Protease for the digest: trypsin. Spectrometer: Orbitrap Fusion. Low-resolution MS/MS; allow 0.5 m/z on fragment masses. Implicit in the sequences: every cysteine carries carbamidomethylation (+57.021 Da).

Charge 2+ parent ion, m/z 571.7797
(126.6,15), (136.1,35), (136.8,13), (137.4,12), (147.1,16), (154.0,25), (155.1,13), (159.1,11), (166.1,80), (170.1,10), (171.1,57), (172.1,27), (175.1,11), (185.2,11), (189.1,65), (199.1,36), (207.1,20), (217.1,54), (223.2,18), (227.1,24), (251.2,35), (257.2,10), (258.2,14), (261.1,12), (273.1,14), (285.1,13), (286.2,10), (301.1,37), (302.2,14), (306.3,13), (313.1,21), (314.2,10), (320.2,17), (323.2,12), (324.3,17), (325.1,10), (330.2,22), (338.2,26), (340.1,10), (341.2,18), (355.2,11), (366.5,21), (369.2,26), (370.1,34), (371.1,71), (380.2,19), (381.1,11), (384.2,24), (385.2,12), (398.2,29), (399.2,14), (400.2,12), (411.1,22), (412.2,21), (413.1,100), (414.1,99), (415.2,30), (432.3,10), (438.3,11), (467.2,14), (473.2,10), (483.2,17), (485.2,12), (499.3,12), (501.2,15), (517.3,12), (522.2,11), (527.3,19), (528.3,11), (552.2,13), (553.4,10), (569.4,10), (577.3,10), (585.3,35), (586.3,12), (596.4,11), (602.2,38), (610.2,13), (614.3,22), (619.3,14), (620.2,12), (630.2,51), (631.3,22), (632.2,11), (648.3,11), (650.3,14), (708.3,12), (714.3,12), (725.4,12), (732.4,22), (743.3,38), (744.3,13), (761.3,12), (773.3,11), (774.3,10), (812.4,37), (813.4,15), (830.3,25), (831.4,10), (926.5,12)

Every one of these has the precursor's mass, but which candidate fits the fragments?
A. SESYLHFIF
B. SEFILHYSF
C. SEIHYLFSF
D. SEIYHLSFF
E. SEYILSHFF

D, SEIYHLSFF.

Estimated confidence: 0.99
Assigned peaks:
y1 +F: 166.1
y2 +F: 313.1
y3 +S: 400.2
y5 +HL: 650.3
y6 +Y: 813.4
y7 +I: 926.5
b2 +SE: 217.1
b3 +I: 330.2
b5 +YH: 630.2
b6 +L: 743.3
b7 +S: 830.3
b2-H2O: 199.1
b6-H2O: 725.4
a2: 189.1
imm. Y: 136.1
b5 isotope: 631.3
b6 isotope: 744.3
b7 isotope: 831.4